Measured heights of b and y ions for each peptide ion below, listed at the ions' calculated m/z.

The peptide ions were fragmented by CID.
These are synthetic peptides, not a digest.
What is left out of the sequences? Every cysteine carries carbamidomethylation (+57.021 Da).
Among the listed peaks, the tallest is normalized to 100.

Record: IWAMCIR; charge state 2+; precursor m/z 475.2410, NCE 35
Mz 650.311, intensity 100.0, assignment y5
Mz 300.171, intensity 35.7, assignment b2
Mz 579.274, intensity 13.3, assignment y4
Mz 371.208, intensity 7.1, assignment b3
Mz 418.699, intensity 6.5, assignment y6^2+
Mz 836.391, intensity 6.1, assignment y6
Mz 448.234, intensity 5.8, assignment y3
Mz 775.363, intensity 1.4, assignment b6
Mz 502.248, intensity 1.2, assignment b4
Mz 175.119, intensity 1.0, assignment y1
Mz 288.203, intensity 0.9, assignment y2
Mz 662.279, intensity 0.8, assignment b5
Mz 325.659, intensity 0.2, assignment y5^2+
Mz 290.141, intensity 0.1, assignment y4^2+

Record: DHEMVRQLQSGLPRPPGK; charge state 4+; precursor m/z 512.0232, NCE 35
Mz 598.333, intensity 100.0, assignment y16^3+
Mz 651.394, intensity 88.9, assignment y6
Mz 633.660, intensity 65.3, assignment b17^3+
Mz 497.917, intensity 63.6, assignment b13^3+
Mz 641.304, intensity 52.4, assignment b11^2+
Mz 639.370, intensity 36.3, assignment y12^2+
Mz 555.319, intensity 34.2, assignment y15^3+
Mz 569.277, intensity 28.7, assignment b9^2+
Mz 505.248, intensity 28.2, assignment b8^2+
Mz 326.200, intensity 27.9, assignment y6^2+
Mz 253.093, intensity 26.9, assignment b2
Mz 454.769, intensity 25.1, assignment y9^2+
Mz 697.846, intensity 20.8, assignment b12^2+
Mz 582.302, intensity 18.8, assignment b15^3+
Mz 478.616, intensity 17.4, assignment y13^3+
Mz 612.793, intensity 17.3, assignment b10^2+
Mz 448.706, intensity 16.9, assignment b7^2+
Mz 398.240, intensity 15.8, assignment y4
Mz 382.136, intensity 13.4, assignment b3
Mz 614.653, intensity 12.4, assignment b16^3+
Mz 384.677, intensity 10.1, assignment b6^2+
Mz 554.341, intensity 8.7, assignment y5
Mz 824.423, intensity 7.1, assignment b14^2+
Mz 764.478, intensity 7.0, assignment y7
Mz 411.253, intensity 6.9, assignment y8^2+
Mz 199.624, intensity 6.6, assignment y4^2+
Mz 426.582, intensity 5.4, assignment y12^3+
Mz 465.566, intensity 5.4, assignment b12^3+
Mz 346.201, intensity 5.1, assignment y10^3+
Mz 768.346, intensity 5.0, assignment b6
Mz 299.473, intensity 4.7, assignment b7^3+
Mz 746.372, intensity 4.6, assignment b13^2+
Mz 821.499, intensity 4.3, assignment y8
Mz 337.168, intensity 4.0, assignment b8^3+
Mz 185.452, intensity 4.0, assignment y5^3+
Mz 908.531, intensity 3.9, assignment y9
Mz 257.092, intensity 3.5, assignment b4^2+
Mz 717.420, intensity 2.9, assignment y13^2+
Mz 518.799, intensity 2.9, assignment y10^2+
Mz 832.475, intensity 2.8, assignment y15^2+
Mz 766.955, intensity 2.6, assignment y14^2+
Mz 301.187, intensity 2.1, assignment y3
Mz 274.505, intensity 2.0, assignment y8^3+
Mz 303.515, intensity 1.9, assignment y9^3+
Mz 896.404, intensity 1.8, assignment b7
Mz 1009.488, intensity 1.6, assignment b8
Mz 147.113, intensity 1.4, assignment y1
Mz 204.134, intensity 1.3, assignment y2
Mz 1036.590, intensity 0.9, assignment y10
Mz 921.476, intensity 0.8, assignment b16^2+
Mz 217.803, intensity 0.8, assignment y6^3+
Mz 1137.547, intensity 0.5, assignment b9
Mz 151.097, intensity 0.3, assignment y3^2+
Mz 1281.600, intensity 0.2, assignment b11
Mz 965.526, intensity 0.2, assignment y17^2+

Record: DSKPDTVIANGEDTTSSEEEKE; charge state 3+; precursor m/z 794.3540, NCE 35
Mz 1117.501, intensity 100.0, assignment b21^2+
Mz 1053.453, intensity 87.3, assignment b20^2+
Mz 750.315, intensity 72.1, assignment y6
Mz 772.857, intensity 70.9, assignment b15^2+
Mz 332.145, intensity 55.6, assignment y5^2+
Mz 727.792, intensity 44.0, assignment y13^2+
Mz 988.932, intensity 42.0, assignment b19^2+
Mz 663.283, intensity 41.2, assignment y5
Mz 763.310, intensity 31.7, assignment y14^2+
Mz 743.357, intensity 31.5, assignment b7
Mz 837.347, intensity 30.4, assignment y7
Mz 644.289, intensity 26.0, assignment b6
Mz 722.334, intensity 25.0, assignment b14^2+
Mz 856.441, intensity 24.3, assignment b8
Mz 924.411, intensity 23.8, assignment b18^2+
Mz 614.296, intensity 23.5, assignment b12^2+
Mz 938.395, intensity 21.1, assignment y8
Mz 276.155, intensity 20.7, assignment y2
Mz 816.373, intensity 20.7, assignment b16^2+
Mz 534.241, intensity 20.3, assignment y4
Mz 670.770, intensity 19.2, assignment y12^2+
Mz 927.478, intensity 18.7, assignment b9
Mz 819.852, intensity 17.4, assignment y15^2+
Mz 859.889, intensity 17.4, assignment b17^2+
Mz 1154.469, intensity 15.9, assignment y10
Mz 428.724, intensity 15.1, assignment b8^2+
Mz 1039.443, intensity 14.3, assignment y9
Mz 1227.585, intensity 14.3, assignment b12
Mz 1041.521, intensity 14.3, assignment b10
Mz 1098.543, intensity 13.9, assignment b11
Mz 977.424, intensity 13.9, assignment y18^2+
Mz 869.387, intensity 10.5, assignment y16^2+
Mz 642.260, intensity 10.4, assignment y11^2+
Mz 405.198, intensity 9.8, assignment y3
Mz 549.775, intensity 8.8, assignment b11^2+
Mz 919.911, intensity 8.6, assignment y17^2+
Mz 577.738, intensity 7.3, assignment y10^2+
Mz 1089.998, intensity 6.9, assignment y20^2+
Mz 1342.612, intensity 6.9, assignment b13
Mz 521.264, intensity 6.2, assignment b10^2+
Mz 1340.534, intensity 6.2, assignment y12
Mz 543.241, intensity 5.4, assignment b5
Mz 331.161, intensity 5.4, assignment b3
Mz 1454.577, intensity 4.8, assignment y13
Mz 372.182, intensity 4.6, assignment b7^2+
Mz 1133.514, intensity 2.5, assignment y21^2+
Mz 1283.512, intensity 2.1, assignment y11
Mz 1525.614, intensity 2.1, assignment y14
Mz 272.124, intensity 1.8, assignment b5^2+
Mz 520.225, intensity 1.2, assignment y9^2+
Mz 419.177, intensity 1.1, assignment y7^2+
Mz 1847.814, intensity 0.6, assignment b18
Mz 1443.660, intensity 0.5, assignment b14

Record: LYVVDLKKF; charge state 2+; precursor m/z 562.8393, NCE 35
Mz 848.524, intensity 100.0, assignment y7
Mz 277.155, intensity 89.7, assignment b2
Mz 480.300, intensity 74.2, assignment b8^2+
Mz 749.456, intensity 68.3, assignment y6
Mz 424.766, intensity 50.9, assignment y7^2+
Mz 535.360, intensity 46.3, assignment y4
Mz 506.297, intensity 40.5, assignment y8^2+
Mz 376.223, intensity 39.9, assignment b3
Mz 650.387, intensity 39.6, assignment y5
Mz 294.181, intensity 23.8, assignment y2
Mz 703.403, intensity 22.3, assignment b6
Mz 959.592, intensity 20.6, assignment b8
Mz 416.252, intensity 17.2, assignment b7^2+
Mz 422.276, intensity 16.3, assignment y3
Mz 166.086, intensity 13.5, assignment y1
Mz 831.497, intensity 12.8, assignment b7
Mz 590.318, intensity 10.8, assignment b5
Mz 475.292, intensity 5.9, assignment b4
Mz 1011.587, intensity 3.1, assignment y8
Mz 268.184, intensity 3.0, assignment y4^2+
Mz 375.231, intensity 0.9, assignment y6^2+

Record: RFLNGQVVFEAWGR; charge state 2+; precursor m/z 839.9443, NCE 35
Mz 1190.632, intensity 100.0, assignment b10
Mz 489.257, intensity 81.9, assignment y4
Mz 1261.669, intensity 43.6, assignment b11
Mz 1262.628, intensity 43.3, assignment y11
Mz 914.521, intensity 36.7, assignment b8
Mz 1522.780, intensity 26.7, assignment y13
Mz 815.452, intensity 22.2, assignment b7
Mz 1061.589, intensity 19.1, assignment b9
Mz 765.368, intensity 18.1, assignment y6
Mz 1148.585, intensity 17.4, assignment y10
Mz 1504.770, intensity 16.3, assignment b13
Mz 864.436, intensity 16.2, assignment y7
Mz 1375.712, intensity 15.3, assignment y12
Mz 963.505, intensity 14.7, assignment y8
Mz 716.384, intensity 10.5, assignment b6
Mz 1091.563, intensity 10.3, assignment y9
Mz 618.299, intensity 9.1, assignment y5
Mz 531.298, intensity 8.5, assignment b9^2+
Mz 531.304, intensity 8.5, assignment b4
Mz 724.378, intensity 8.0, assignment b12^2+
Mz 1447.748, intensity 7.6, assignment b12
Mz 418.220, intensity 7.3, assignment y3
Mz 588.325, intensity 5.9, assignment b5
Mz 752.888, intensity 5.8, assignment b13^2+
Mz 688.359, intensity 4.8, assignment y12^2+
Mz 417.261, intensity 3.6, assignment b3
Mz 761.894, intensity 3.4, assignment y13^2+
Mz 482.256, intensity 3.2, assignment y8^2+
Mz 546.285, intensity 2.7, assignment y9^2+
Mz 304.177, intensity 2.4, assignment b2
Mz 631.338, intensity 2.1, assignment b11^2+
Mz 631.817, intensity 2.1, assignment y11^2+
Mz 408.230, intensity 2.0, assignment b7^2+
Mz 457.764, intensity 1.7, assignment b8^2+

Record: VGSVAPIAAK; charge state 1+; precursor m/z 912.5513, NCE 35
Mz 499.324, intensity 100.0, assignment y5
Mz 570.361, intensity 33.4, assignment y6
Mz 756.461, intensity 11.2, assignment y8
Mz 695.409, intensity 10.7, assignment b8
Mz 766.446, intensity 8.2, assignment b9
Mz 669.429, intensity 6.5, assignment y7
Mz 624.372, intensity 6.1, assignment b7
Mz 289.187, intensity 5.7, assignment y3
Mz 813.483, intensity 4.2, assignment y9
Mz 414.235, intensity 3.2, assignment b5
Mz 511.287, intensity 3.1, assignment b6
Mz 402.271, intensity 0.5, assignment y4

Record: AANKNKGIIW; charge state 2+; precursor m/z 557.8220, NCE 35
Mz 455.777, intensity 100.0, assignment b9^2+
Mz 797.463, intensity 53.9, assignment b8
Mz 910.547, intensity 44.7, assignment b9
Mz 318.181, intensity 36.3, assignment y2
Mz 486.785, intensity 35.2, assignment y8^2+
Mz 385.219, intensity 27.9, assignment b4
Mz 205.097, intensity 21.0, assignment y1
Mz 730.425, intensity 19.1, assignment y6
Mz 627.357, intensity 10.8, assignment b6
Mz 522.303, intensity 10.1, assignment y9^2+
Mz 399.235, intensity 8.7, assignment b8^2+
Mz 858.520, intensity 7.0, assignment y7
Mz 499.262, intensity 6.2, assignment b5
Mz 616.382, intensity 4.5, assignment y5
Mz 429.763, intensity 3.9, assignment y7^2+
Mz 972.562, intensity 3.8, assignment y8
Mz 684.379, intensity 3.2, assignment b7
Mz 257.124, intensity 2.9, assignment b3
Mz 488.287, intensity 2.4, assignment y4
Mz 314.182, intensity 1.0, assignment b6^2+
Mz 342.693, intensity 0.9, assignment b7^2+
Mz 431.265, intensity 0.8, assignment y3
Mz 308.694, intensity 0.5, assignment y5^2+
Mz 1043.600, intensity 0.1, assignment y9

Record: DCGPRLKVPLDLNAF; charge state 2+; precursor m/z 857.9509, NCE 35
Mz 800.437, intensity 100.0, assignment y14^2+
Mz 926.488, intensity 80.3, assignment b8
Mz 789.414, intensity 52.2, assignment y7
Mz 775.411, intensity 32.6, assignment b14^2+
Mz 1251.651, intensity 23.1, assignment b11
Mz 827.419, intensity 19.2, assignment b7
Mz 626.329, intensity 19.2, assignment b11^2+
Mz 682.871, intensity 15.8, assignment b12^2+
Mz 739.893, intensity 15.1, assignment b13^2+
Mz 1136.625, intensity 14.0, assignment b10
Mz 888.483, intensity 6.9, assignment y8
Mz 568.816, intensity 6.8, assignment b10^2+
Mz 699.324, intensity 5.9, assignment b6
Mz 720.422, intensity 5.4, assignment y13^2+
Mz 692.361, intensity 5.1, assignment y6
Mz 464.250, intensity 4.7, assignment y4
Mz 1364.735, intensity 4.0, assignment b12
Mz 414.213, intensity 2.9, assignment b7^2+
Mz 1023.540, intensity 2.8, assignment b9
Mz 586.240, intensity 2.7, assignment b5
Mz 1016.578, intensity 2.3, assignment y9
Mz 579.277, intensity 1.8, assignment y5
Mz 1129.662, intensity 1.5, assignment y10
Mz 351.166, intensity 1.0, assignment y3
Mz 512.274, intensity 0.9, assignment b9^2+
Mz 643.385, intensity 0.7, assignment y11^2+
Mz 276.065, intensity 0.6, assignment b2
Mz 1439.837, intensity 0.6, assignment y13
Mz 1382.815, intensity 0.5, assignment y12
Mz 565.334, intensity 0.4, assignment y10^2+
Mz 333.086, intensity 0.3, assignment b3
Mz 1285.763, intensity 0.3, assignment y11
Mz 1478.778, intensity 0.3, assignment b13
Mz 430.139, intensity 0.2, assignment b4

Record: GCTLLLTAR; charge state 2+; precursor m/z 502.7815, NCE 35
Mz 460.288, intensity 100.0, assignment y4
Mz 347.204, intensity 89.8, assignment y3
Mz 787.504, intensity 84.3, assignment y7
Mz 573.372, intensity 83.9, assignment y5
Mz 658.359, intensity 65.8, assignment b6
Mz 545.275, intensity 59.3, assignment b5
Mz 686.456, intensity 47.5, assignment y6
Mz 246.156, intensity 29.2, assignment y2
Mz 432.191, intensity 27.5, assignment b4
Mz 218.059, intensity 26.4, assignment b2
Mz 759.407, intensity 24.6, assignment b7
Mz 319.107, intensity 18.0, assignment b3
Mz 830.444, intensity 6.6, assignment b8
Mz 175.119, intensity 5.6, assignment y1
Mz 394.255, intensity 4.0, assignment y7^2+
Mz 474.271, intensity 3.2, assignment y8^2+
Mz 343.732, intensity 0.4, assignment y6^2+
Mz 287.190, intensity 0.2, assignment y5^2+

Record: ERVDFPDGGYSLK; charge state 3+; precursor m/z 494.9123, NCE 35
Mz 418.711, intensity 100.0, assignment y8^2+
Mz 647.315, intensity 46.7, assignment b5
Mz 739.362, intensity 18.9, assignment y7
Mz 372.687, intensity 13.0, assignment b6^2+
Mz 487.222, intensity 8.3, assignment b9^2+
Mz 624.335, intensity 6.4, assignment y6
Mz 836.415, intensity 4.9, assignment y8
Mz 458.712, intensity 4.6, assignment b8^2+
Mz 567.314, intensity 4.3, assignment y5
Mz 324.161, intensity 4.2, assignment b5^2+
Mz 430.201, intensity 3.9, assignment b7^2+
Mz 347.229, intensity 2.4, assignment y3
Mz 500.246, intensity 1.8, assignment b4
Mz 599.293, intensity 1.6, assignment y11^2+
Mz 510.292, intensity 1.4, assignment y4
Mz 668.812, intensity 1.4, assignment b12^2+
Mz 385.219, intensity 1.4, assignment b3
Mz 568.754, intensity 1.2, assignment b10^2+
Mz 612.270, intensity 1.2, assignment b11^2+
Mz 744.367, intensity 1.2, assignment b6
Mz 312.671, intensity 0.9, assignment y6^2+
Mz 677.344, intensity 0.9, assignment y12^2+
Mz 286.151, intensity 0.8, assignment b2
Mz 260.197, intensity 0.8, assignment y2
Mz 147.113, intensity 0.7, assignment y1
Mz 370.185, intensity 0.6, assignment y7^2+
Mz 859.394, intensity 0.5, assignment b7
Mz 284.160, intensity 0.4, assignment y5^2+
Mz 255.650, intensity 0.4, assignment y4^2+
Mz 549.759, intensity 0.3, assignment y10^2+
Mz 983.483, intensity 0.1, assignment y9
Mz 916.416, intensity 0.1, assignment b8
Mz 973.437, intensity 0.1, assignment b9
Mz 174.118, intensity 0.1, assignment y3^2+